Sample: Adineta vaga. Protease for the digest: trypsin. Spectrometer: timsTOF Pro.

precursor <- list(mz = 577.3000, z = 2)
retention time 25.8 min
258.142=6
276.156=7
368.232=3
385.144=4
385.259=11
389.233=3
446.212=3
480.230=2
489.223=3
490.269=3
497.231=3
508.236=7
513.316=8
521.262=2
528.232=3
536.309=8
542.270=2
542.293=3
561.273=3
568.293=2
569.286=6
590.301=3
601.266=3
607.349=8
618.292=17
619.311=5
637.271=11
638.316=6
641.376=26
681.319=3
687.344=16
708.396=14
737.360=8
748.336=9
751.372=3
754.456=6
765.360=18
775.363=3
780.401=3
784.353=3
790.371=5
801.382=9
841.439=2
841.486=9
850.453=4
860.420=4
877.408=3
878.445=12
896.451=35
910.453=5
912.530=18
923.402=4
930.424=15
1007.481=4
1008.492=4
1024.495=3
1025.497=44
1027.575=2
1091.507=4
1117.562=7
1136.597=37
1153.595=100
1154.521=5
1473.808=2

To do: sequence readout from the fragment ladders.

The precursor ion at m/z 577.3000 carries charge 2+, so its neutral mass is 1152.585 Da.

y ladder, starting at 19.018 for water plus a proton, read from the C-terminus:
y2 276.156: +257.138 = possibly E + K, or R + T
y3 389.233: +113.077 = L/I
y4 536.309: +147.076 = F
y5 607.349: +71.040 = A
y6 708.396: +101.047 = T
y8 896.451: +188.055 = possibly G + M
y9 1025.497: +129.046 = E
Difference between MH+ and the last y ion: 128.10 = K

The b series goes from the N-terminus, and its starting value is a proton (1.007):
b2 258.142: +257.135 = possibly A + W, or E + K, or R + T
b4 446.212: +188.070 = possibly G + M, or S + T
b6 618.292: +172.080 = possibly A + T
b7 765.360: +147.068 = F
b8 878.445: +113.085 = L/I
b9 1007.481: +129.036 = E
Between the last b ion and the whole peptide (MH+ - H2O): 128.10 = K

Reading, N- to C-terminus: KE[188.070]TAFLEK (unresolved stretches are given as masses). L is written for L/I.

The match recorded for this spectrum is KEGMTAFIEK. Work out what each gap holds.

188.070: GM, 188.062 by calculation
The peptide's calculated mass is 1152.585 Da.

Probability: 95%
Assigned peaks:
276.16	y2 +EK
389.23	y3 +I
536.31	y4 +F
607.35	y5 +A
708.40	y6 +T
896.45	y8 +GM
1025.50	y9 +E
258.14	b2 +KE
446.21	b4 +GM
618.29	b6 +TA
765.36	b7 +F
878.45	b8 +I
1007.48	b9 +E
601.27	b6-17
748.34	b7-17
860.42	b8-18
590.30	a6
850.45	a8
568.29	precursor-18^2+
1153.60	precursor
1008.49	b9 M+1